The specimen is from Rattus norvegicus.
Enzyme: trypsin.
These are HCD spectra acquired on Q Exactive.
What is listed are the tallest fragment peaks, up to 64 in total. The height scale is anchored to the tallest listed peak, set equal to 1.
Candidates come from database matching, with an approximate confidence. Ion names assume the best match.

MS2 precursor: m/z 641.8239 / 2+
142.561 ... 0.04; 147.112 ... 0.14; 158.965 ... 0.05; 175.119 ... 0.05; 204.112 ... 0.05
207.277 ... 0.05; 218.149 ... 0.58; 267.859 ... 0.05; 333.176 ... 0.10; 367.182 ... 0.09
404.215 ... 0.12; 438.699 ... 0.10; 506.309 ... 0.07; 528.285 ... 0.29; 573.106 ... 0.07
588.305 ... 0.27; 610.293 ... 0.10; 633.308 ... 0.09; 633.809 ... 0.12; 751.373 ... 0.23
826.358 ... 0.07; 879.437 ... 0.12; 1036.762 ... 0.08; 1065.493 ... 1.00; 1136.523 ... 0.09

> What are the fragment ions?
147.11 [y1] | 218.15 [y2] | 333.18 [y3] | 404.22 [y4] | 588.31 [b6] | 751.37 [b7] | 879.44 [b8] | 1065.49 [b10] | 1136.52 [b11] | 367.18 [b7-H2O++] | 633.31 [precursor-NH3++] | 633.81 [precursor-NH3++ isotope]

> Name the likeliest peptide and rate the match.
RSVSASYQADAK
P(correct): 99%

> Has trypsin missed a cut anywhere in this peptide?
1 skipped, after R1.

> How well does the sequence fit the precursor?
The m/z should be 641.8229 in theory, so the error is +1.5 ppm.